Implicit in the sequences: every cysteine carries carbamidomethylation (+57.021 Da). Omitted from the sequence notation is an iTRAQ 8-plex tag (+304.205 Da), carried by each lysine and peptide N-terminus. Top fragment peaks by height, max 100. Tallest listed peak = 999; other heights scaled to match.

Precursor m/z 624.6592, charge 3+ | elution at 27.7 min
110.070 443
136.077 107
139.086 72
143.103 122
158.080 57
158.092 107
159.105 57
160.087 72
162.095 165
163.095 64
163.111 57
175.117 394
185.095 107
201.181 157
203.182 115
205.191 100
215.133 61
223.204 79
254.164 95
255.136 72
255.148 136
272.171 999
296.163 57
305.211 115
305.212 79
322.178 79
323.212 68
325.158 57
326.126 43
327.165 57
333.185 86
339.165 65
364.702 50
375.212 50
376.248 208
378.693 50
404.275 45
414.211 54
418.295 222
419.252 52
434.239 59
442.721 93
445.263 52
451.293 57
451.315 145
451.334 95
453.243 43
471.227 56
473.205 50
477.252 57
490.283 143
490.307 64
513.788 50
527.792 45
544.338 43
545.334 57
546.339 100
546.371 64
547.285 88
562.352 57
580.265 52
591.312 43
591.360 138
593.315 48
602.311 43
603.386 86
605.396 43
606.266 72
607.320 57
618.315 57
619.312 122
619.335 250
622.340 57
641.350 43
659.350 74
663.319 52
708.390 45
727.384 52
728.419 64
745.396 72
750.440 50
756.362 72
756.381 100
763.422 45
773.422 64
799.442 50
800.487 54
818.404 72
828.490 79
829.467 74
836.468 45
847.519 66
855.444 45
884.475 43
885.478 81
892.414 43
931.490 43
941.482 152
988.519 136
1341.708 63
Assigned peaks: 175.117 -> y1 +R, 272.171 -> y2 +P, 818.404 -> y7, 931.490 -> y8 +I, 988.519 -> y9 +G, 376.248 -> b1 +A, 490.283 -> b2 +N, 619.335 -> b3 +E, 756.381 -> b4 +H, 378.693 -> b4 2+, 442.721 -> b5 2+ +Q, 941.482 -> b6 +G, 471.227 -> b6 2+, 527.792 -> b7 2+ +I, 158.092 -> y1-NH3, 255.148 -> y2-NH3, 185.095 -> y3-H2O 2+, 618.315 -> y11-H2O 2+, 602.311 -> b3-NH3, 547.285 -> b8-H2O 2+, 110.070 -> Imm-H, 305.211 -> whole tag
Ranked matches:
- ANEHQGIGFLNDPR, probability 0.99
Mods: only the fixed ones
Elemental formula: C74[13C]7H126N25[15N]O25
Error: -1.9 ppm
Bonds covered: 9 of 13
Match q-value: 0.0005
Stretches of unproven order: G8-D12

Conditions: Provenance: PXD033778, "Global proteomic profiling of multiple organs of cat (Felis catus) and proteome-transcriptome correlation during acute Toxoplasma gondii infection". The sample originates from Felis catus. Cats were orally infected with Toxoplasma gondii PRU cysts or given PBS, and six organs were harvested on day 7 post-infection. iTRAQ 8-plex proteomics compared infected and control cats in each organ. Recorded for this sample: time: 7 days post-infection. The proteins underwent trypsin digestion. The measurements were made on TripleTOF 5600.